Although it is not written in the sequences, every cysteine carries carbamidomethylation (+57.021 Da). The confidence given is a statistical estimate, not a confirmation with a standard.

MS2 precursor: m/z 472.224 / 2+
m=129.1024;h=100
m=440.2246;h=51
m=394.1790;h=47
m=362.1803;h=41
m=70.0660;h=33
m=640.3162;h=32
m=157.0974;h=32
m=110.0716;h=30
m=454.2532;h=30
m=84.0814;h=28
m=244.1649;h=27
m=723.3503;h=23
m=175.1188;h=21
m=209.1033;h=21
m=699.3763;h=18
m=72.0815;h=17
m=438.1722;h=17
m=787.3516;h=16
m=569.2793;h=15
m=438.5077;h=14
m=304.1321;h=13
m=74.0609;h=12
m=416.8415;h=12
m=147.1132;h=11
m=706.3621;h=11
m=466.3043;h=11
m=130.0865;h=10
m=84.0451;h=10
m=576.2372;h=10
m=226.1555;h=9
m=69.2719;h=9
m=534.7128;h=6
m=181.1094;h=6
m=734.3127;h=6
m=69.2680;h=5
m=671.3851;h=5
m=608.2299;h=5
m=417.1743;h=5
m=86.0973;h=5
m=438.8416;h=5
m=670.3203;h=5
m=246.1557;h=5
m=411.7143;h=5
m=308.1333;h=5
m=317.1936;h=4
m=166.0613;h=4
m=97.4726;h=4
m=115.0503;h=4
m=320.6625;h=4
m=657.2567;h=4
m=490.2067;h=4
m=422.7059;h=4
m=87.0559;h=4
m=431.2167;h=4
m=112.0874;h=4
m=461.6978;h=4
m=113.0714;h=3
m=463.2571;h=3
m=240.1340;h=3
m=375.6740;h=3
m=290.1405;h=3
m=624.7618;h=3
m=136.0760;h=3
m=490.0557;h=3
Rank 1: GVM(ox)ADHAAR, probability 99%
PTMs: oxidation on M3
Calculated monoisotopic mass: 942.4341 Da
Backbone bonds with an ion: 7 of 8
Measured neutral mass: 942.433 Da
Order taken from the database: G1-V2
Assigned peaks: y1 at 175.12; y2 at 246.16; y3 at 317.19; y4 at 454.25; y5 at 569.28; y6 at 640.32; y6(2+) at 320.66; y7 at 787.35; y7(2+) at 394.18; b2 at 157.10; b3 at 304.13; y7-CH4SO at 723.35; y7-CH4SO(2+) at 362.18; b3-CH4SO at 240.13; a2 at 129.10; precursor-CH4SO(2+) at 440.22; HA-CO internal at 181.11; HA internal at 209.10; V immonium at 72.08; H immonium at 110.07; R-NH3 immonium at 112.09

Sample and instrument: Species sampled: Methylocystis hydrogenophila. Sample details: strain: SC2; material: cells. Proteins were proteolysed with trypsin. Run on Q Exactive.